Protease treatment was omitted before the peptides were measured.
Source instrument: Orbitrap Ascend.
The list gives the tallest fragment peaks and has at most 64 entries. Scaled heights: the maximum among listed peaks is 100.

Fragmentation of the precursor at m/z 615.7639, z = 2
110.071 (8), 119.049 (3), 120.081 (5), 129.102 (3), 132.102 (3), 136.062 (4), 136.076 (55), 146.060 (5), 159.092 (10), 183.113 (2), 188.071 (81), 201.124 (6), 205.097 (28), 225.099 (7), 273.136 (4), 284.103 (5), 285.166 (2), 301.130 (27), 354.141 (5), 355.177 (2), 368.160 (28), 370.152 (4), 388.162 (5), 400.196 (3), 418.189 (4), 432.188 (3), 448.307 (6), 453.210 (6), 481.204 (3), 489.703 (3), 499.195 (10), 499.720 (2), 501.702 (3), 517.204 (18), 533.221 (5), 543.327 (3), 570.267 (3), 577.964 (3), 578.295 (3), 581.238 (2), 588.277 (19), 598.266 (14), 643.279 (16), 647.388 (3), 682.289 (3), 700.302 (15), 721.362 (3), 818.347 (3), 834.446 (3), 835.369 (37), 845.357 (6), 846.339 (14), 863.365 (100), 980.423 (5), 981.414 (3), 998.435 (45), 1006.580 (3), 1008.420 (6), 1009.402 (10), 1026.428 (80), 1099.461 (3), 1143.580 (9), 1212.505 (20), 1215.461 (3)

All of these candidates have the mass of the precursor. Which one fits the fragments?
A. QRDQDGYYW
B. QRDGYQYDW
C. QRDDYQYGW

QRDQDGYYW, labeled A.

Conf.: 0.99
Peak identities:
205.097: y1
368.160: y2
285.166: b2
400.196: b3
643.279: b5
700.302: b6
863.365: b7
432.188: b7++
1026.428: b8
682.289: b6-H2O
845.357: b7-H2O
846.339: b7-NH3
1008.420: b8-H2O
1009.402: b8-NH3
835.369: a7
998.435: a8
136.076: Y immonium
159.092: W immonium